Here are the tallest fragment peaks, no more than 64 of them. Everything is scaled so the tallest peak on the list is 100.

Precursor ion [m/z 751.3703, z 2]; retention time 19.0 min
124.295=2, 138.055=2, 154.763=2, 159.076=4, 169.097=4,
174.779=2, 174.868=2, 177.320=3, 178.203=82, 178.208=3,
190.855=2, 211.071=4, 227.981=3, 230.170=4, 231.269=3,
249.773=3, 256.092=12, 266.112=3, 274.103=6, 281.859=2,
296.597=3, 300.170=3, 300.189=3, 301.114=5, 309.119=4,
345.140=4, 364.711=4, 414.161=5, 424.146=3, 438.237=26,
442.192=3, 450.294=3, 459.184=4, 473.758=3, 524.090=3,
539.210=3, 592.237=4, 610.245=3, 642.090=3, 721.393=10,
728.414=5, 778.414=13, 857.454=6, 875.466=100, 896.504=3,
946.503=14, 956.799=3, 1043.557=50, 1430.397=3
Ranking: {"GTDANPAPGSK[TMT6plex]EE": "99%"}
Formula: C59[13C]4H101N16[15N]O25; Theoretical neutral mass: 1500.7259 Da; Mass error: +0.1 ppm; Bond coverage: 8 of 12; Neutral mass: 1500.726 Da; Residues whose order the peaks leave open: G1-T2, S10-E13
Peak annotations: y4 at 721.39; y5 at 778.41; y6 at 875.47; y6(2+) at 438.24; y7 at 946.50; y7(2+) at 473.76; y8 at 1043.56; b2 at 159.08; b3 at 274.10; b4 at 345.14; b5 at 459.18; y6-H2O at 857.45; b3-H2O at 256.09; b6-NH3 at 539.21; b7-NH3 at 610.25; int PA at 169.10; int DAN at 301.11; int PGSK[TMT6plex]E at 728.41; intact tag at 230.17

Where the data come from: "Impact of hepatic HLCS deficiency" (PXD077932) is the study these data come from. Biological source: Mus musculus. The sample: run type: fraction series; material: liver; genotype: Hlcs floxed; time: 24 h fasted; tmt mix: eGFP-injected control and iCre-injected Hlcs liver knockout; fraction: 23. Protease used: trypsin. Setup: Orbitrap Fusion Lumos, HCD.